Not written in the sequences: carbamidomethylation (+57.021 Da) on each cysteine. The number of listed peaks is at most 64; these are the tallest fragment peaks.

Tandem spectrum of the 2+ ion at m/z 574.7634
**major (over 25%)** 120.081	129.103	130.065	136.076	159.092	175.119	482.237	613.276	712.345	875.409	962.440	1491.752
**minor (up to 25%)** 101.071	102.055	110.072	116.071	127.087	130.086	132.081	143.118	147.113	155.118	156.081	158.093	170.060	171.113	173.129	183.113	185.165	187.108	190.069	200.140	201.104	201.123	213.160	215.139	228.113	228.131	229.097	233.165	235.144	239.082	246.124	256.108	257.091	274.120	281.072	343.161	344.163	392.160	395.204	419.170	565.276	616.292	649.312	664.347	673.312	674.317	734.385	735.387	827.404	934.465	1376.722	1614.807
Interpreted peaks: 175.12 -> y1 | 395.20 -> y3 | 482.24 -> y4 | 613.28 -> y5 | 712.35 -> y6 | 875.41 -> y7 | 962.44 -> y8 | 274.12 -> b2 | 158.09 -> y1-NH3 | 256.11 -> b2-H2O | 419.17 -> b3-H2O | 246.12 -> a2 | 136.08 -> imm(Y) | 159.09 -> imm(W)
Peptide call: WSYVMSGYR (firm, 99%)
Calculated monoisotopic mass: 1147.5121 Da
Matched intensity: 50%
Bonds covered: 7 of 8
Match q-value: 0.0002
Observed mass: 1147.512 Da
Order not fixed by the main ion series: G7-Y8

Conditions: Derived from Trypanosoma brucei. Enzyme used for proteolysis: trypsin. These spectra were measured on Q Exactive. Fragments with a clear isotope pattern were recalculated as singly charged ions.